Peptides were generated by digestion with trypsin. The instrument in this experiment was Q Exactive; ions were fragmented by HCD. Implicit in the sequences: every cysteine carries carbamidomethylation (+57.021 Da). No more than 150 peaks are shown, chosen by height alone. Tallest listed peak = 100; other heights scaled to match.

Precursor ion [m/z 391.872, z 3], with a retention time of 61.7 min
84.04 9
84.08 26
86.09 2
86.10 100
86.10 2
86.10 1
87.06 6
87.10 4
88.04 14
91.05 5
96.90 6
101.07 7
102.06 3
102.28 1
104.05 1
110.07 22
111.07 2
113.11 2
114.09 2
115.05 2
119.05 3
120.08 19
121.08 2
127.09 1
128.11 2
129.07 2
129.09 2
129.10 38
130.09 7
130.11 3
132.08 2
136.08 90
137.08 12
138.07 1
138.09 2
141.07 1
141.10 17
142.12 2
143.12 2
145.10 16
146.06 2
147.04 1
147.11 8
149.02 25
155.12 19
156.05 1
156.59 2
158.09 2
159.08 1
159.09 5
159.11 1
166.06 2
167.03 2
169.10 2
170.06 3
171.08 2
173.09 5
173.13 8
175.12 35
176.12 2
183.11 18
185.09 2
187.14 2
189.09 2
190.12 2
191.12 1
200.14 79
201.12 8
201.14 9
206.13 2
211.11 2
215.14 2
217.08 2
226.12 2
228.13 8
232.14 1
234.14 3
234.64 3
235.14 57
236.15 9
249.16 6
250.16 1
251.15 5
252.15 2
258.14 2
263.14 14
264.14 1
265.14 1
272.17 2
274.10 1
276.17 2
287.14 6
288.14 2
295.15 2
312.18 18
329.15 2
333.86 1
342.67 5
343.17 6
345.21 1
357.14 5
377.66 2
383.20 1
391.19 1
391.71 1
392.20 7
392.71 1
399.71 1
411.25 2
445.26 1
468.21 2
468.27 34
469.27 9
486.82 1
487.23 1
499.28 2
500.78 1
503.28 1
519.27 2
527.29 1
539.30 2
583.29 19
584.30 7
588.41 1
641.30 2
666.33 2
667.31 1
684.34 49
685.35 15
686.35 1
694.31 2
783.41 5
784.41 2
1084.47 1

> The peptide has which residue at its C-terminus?
It is arginine (R).

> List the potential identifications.
NIYVTDGVHR
Estimated confidence: near certain, 99%

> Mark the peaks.
86.10 immonium L/I
87.06 a1
88.04 immonium D
110.07 immonium H
111.07 immonium H M+1
136.08 immonium Y
137.08 immonium Y M+1
156.59 y2(2+)
158.09 y1-NH3
173.13 int. VT-CO
175.12 y1
176.12 y1 M+1
183.11 int. VT-H2O
189.09 int. TD-CO
200.14 a2
201.12 int. VT
201.14 a2 M+1
206.13 y3(2+)
211.11 b2-NH3
217.08 int. TD
228.13 b2
234.64 y4(2+)
235.14 int. YV-CO
236.15 int. YV-CO M+1
263.14 int. YV
274.10 int. TDG
295.15 y2-NH3
312.18 y2
342.67 y6(2+)
383.20 y7-H2O(2+)
411.25 y3
468.27 y4
469.27 y4 M+1
583.29 y5
584.30 y5 M+1
666.33 y6-H2O
684.34 y6
685.35 y6 M+1
686.35 y6 M+2
783.41 y7
784.41 y7 M+1

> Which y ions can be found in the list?
y1, y2, y3, y4, y5, y6 and y7.